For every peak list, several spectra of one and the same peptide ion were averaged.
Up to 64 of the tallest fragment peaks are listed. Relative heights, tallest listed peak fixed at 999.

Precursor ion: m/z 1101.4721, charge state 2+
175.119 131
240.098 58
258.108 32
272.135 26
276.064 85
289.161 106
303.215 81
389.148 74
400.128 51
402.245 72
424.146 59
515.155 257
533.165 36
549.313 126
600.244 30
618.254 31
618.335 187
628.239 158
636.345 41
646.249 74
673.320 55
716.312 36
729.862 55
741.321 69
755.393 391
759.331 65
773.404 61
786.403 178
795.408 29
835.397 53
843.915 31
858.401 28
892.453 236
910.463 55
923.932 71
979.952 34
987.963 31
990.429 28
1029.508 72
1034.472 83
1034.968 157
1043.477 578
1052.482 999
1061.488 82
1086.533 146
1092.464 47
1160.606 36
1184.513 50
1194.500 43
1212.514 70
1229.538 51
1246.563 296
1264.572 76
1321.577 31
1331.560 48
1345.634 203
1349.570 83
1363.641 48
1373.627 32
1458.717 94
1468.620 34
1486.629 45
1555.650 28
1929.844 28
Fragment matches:
175.119 y1 +R
289.161 y2 +N
402.245 y3 +I
549.313 y4 +F
716.312 y5 +S[Phospho]
990.429 y7 +HH
1184.513 y9 +GH
835.397 y13++
258.108 b2 +EQ
533.165 b4 +C[Carbamidomethyl]D
646.249 b5 +L
759.331 b6 +L
858.401 b7 +V
1212.514 b10 +C[Carbamidomethyl]GH
1349.570 b11 +H
1486.629 b12 +H
272.135 y2-NH3
618.335 y5-H3PO4
755.393 y6-H3PO4
892.453 y7-H3PO4
1029.508 y8-H3PO4
1086.533 y9-H3PO4
1246.563 y10-H3PO4
1345.634 y11-H3PO4
673.320 y11-H3PO4++
1458.717 y12-H3PO4
729.862 y12-H3PO4++
786.403 y13-H3PO4++
843.915 y14-H3PO4++
923.932 y15-H3PO4++
987.963 y16-H3PO4++
240.098 b2-H2O
400.128 b3-H2O
515.155 b4-H2O
628.239 b5-H2O
741.321 b6-H2O
1194.500 b10-H2O
1331.560 b11-H2O
1468.620 b12-H2O
1555.650 b13-H3PO4
1929.844 b16-H3PO4
618.254 a5
1321.577 a11
1052.482 prec-H3PO4++
1092.464 prec-H2O++
276.064 C[Carbamidomethyl]D internal
389.148 C[Carbamidomethyl]DL internal
ID: EQC[Carbamidomethyl]DLLVC[Carbamidomethyl]GHHHS[Phospho]FINR, near certain
Molecular formula: C89H137N30O30PS2; Monoisotopic mass: 2200.9296 Da; Matched intensity: 77%; Bonds covered: 13 of 16; From protein: Universal stress protein D (uspD, P0AAB8); Protein positions: 102-118; Protein's organism: Escherichia coli

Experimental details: Species: Escherichia coli. Fragmentation mode: HCD.